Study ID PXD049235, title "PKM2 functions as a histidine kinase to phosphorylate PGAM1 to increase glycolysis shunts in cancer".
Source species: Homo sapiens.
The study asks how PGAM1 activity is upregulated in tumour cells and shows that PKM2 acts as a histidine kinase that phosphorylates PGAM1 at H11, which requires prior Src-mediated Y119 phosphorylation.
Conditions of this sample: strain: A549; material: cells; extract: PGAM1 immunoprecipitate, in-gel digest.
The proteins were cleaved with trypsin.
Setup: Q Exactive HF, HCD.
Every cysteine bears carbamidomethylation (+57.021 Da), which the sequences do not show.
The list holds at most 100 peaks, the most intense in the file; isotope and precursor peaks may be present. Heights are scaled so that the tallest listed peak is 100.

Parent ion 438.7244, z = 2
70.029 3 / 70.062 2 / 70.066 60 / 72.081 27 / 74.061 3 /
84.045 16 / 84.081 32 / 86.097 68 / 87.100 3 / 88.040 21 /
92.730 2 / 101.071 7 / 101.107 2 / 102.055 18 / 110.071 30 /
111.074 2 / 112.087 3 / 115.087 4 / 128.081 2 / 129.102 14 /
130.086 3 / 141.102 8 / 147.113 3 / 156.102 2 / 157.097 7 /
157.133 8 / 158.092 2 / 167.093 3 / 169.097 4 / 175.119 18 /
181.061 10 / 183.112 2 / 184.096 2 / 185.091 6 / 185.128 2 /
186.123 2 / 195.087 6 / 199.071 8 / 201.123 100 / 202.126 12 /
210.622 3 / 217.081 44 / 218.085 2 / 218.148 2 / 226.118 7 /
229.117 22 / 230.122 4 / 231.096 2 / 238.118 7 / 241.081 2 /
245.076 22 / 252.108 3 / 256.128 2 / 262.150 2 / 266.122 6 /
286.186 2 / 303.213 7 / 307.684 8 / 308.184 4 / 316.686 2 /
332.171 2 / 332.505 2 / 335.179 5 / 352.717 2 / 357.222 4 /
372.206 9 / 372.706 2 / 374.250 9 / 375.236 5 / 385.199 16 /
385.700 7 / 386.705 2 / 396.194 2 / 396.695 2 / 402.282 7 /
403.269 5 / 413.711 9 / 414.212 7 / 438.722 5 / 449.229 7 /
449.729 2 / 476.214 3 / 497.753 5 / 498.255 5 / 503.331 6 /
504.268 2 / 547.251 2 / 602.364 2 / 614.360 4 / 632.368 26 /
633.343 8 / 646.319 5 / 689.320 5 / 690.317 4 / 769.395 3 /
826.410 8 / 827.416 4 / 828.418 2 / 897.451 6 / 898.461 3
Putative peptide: DEETVRK (moderate)
Observed mass: 875.434 Da
Labelled peaks:
- imm V, 72.081
- imm T, 74.061
- imm E-H2O, 84.045
- imm K-NH3, 84.081
- a1, 88.040
- imm K, 101.107
- imm E, 102.055
- imm R-NH3, 112.087
- y1-H2O, 129.102
- y1-NH3, 130.086
- y1, 147.113
- a2, 217.081
- a2+i, 218.085
- b2, 245.076
- y2-NH3, 286.186
- y2, 303.213
- y5-H2O(2+), 307.684
- y5-H2O(2+)+i, 308.184
- y5(2+), 316.686
- int. TVR, 357.222
- y6-H2O(2+), 372.206
- y6-H2O(2+)+i, 372.706
- y3, 402.282
- parent(2+), 438.722
- y4, 503.331
- y5-H2O, 614.360
- y5, 632.368